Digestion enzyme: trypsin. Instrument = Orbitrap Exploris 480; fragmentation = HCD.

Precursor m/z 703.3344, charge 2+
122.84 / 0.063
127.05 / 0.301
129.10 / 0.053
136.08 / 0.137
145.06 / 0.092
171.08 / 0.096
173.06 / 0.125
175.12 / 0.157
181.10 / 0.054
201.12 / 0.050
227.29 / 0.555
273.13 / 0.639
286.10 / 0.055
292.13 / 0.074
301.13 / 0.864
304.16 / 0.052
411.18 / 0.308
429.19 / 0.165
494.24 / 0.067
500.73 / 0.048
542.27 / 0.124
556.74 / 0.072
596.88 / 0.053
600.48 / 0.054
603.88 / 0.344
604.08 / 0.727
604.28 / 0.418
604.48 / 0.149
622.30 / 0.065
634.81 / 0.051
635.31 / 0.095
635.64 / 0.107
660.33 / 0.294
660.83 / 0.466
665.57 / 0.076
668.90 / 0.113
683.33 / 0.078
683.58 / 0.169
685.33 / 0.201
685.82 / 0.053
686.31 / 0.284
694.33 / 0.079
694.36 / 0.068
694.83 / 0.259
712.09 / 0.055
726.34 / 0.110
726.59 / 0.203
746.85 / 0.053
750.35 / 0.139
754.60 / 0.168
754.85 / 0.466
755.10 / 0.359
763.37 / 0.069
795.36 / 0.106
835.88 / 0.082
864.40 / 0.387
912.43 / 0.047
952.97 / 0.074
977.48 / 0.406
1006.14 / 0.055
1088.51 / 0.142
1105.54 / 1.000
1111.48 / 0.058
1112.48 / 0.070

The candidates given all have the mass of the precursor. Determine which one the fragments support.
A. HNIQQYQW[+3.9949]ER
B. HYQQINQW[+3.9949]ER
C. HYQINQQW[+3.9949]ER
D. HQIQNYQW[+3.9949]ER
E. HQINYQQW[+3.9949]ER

Answer: C

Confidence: highly likely, 90%
Assignments:
mz,ion
136.08,immonium Y
175.12,y1+
273.13,a2+
292.13,internal YQ
301.13,b2+
304.16,y2+
411.18,b3-H2O+
429.19,b3+
494.24,y3+
542.27,b4+
604.28,y4-H2O+
622.30,y4+
634.81,y9++
694.33,prec-H2O++
694.83,prec-NH3++
750.35,y5+
864.40,y6+
912.43,b7+
977.48,y7+
1088.51,y8-NH3+
1105.54,y8+